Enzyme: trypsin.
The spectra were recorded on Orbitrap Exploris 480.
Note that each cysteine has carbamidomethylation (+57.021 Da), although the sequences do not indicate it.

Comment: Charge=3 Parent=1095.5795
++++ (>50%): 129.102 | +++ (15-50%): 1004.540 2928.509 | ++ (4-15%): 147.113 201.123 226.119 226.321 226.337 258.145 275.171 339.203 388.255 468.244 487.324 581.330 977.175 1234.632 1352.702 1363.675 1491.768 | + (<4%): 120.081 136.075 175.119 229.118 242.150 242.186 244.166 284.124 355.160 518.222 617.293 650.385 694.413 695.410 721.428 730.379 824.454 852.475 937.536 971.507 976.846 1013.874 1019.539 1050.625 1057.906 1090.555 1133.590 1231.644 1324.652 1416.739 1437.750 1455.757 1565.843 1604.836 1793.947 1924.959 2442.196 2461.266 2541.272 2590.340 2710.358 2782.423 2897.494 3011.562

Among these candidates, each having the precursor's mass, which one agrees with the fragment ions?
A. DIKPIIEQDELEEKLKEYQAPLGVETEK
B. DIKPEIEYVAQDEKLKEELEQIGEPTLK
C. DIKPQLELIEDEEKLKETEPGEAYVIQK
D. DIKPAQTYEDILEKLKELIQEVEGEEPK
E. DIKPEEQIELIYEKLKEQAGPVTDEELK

(C)
b and y ions matched in the spectrum: 9 for A, 3 for B, 23 for C, 4 for D and 3 for E.

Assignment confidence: 99%
Fragment matches: 129.102: y1-H2O; 136.075: imm(Y); 147.113: y1; 201.123: a2; 226.119: internal PQ; 229.118: b2; 242.150: internal QL; 242.186: internal IK; 244.166: y4++; 258.145: y2-NH3; 275.171: y2; 284.124: internal EPG; 339.203: b3-H2O; 355.160: internal PGEA; 388.255: y3; 468.244: internal PQLE; 487.324: y4; 518.222: internal PGEAY; 581.330: b10-H2O++; 617.293: internal PGEAYV; 650.385: y5; 694.413: internal PQLELI; 695.410: b6; 721.428: y6; 824.454: b7; 937.536: b8; 976.846: y25+++; 977.175: y25+++ 13C; 1004.540: y9; 1019.539: y26+++; 1050.625: b9; 1133.590: y10; 1234.632: y11; 1363.675: y12; 1455.757: y25-H2O++; 1491.768: y13; 1604.836: y14; 1793.947: b15; 2461.266: y21; 2590.340: y22; 2897.494: b25; 2928.509: y25